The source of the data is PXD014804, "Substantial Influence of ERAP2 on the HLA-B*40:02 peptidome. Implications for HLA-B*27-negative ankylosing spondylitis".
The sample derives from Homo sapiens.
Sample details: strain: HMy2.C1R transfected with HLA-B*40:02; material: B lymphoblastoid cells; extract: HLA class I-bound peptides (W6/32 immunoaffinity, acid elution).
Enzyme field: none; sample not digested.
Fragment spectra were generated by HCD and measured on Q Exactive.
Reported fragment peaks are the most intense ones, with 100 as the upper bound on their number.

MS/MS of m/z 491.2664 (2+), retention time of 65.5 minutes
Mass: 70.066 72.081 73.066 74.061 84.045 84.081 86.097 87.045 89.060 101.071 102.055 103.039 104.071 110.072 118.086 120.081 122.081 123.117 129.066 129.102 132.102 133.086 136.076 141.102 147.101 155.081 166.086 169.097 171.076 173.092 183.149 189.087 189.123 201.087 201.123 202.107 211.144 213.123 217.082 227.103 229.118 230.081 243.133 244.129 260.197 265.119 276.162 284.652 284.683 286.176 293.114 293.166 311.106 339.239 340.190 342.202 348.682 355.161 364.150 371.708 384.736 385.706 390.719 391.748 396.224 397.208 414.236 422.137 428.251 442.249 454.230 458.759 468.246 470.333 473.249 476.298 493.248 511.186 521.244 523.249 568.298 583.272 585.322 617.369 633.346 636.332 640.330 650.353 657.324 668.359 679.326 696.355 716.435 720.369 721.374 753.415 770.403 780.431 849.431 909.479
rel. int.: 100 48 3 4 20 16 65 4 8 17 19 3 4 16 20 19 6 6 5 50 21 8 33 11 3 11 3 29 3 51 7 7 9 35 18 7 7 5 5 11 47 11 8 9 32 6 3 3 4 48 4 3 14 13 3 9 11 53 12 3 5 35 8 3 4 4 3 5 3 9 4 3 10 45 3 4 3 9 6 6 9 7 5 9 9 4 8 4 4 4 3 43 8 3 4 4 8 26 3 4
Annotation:
70.066  imm(P)
72.081  imm(V)
84.045  imm(E-H2O)
86.097  imm(L/I)
101.071  imm(Q)
102.055  imm(E)
118.086  y1
189.123  y2
201.123  a2
229.118  b2
286.176  y3
342.202  b3
355.161  internal PEQ
396.224  y4-H2O
397.208  y4-NH3
414.236  y4
468.246  internal LPEQ
523.249  internal PEQPA
568.298  b5
640.330  y6
668.359  a6
679.326  b6-NH3
696.355  b6
753.415  y7
Proposed peptide: VELPEQPAV (99%)
Modified residues: none
Formula: C44H72N10O15
Theoretical neutral mass: 980.5179 Da
Matched intensity: 42%
Species: Homo sapiens
Neutral mass: 980.518 Da
Order not shown by the fragments: V1-E2, P4-E5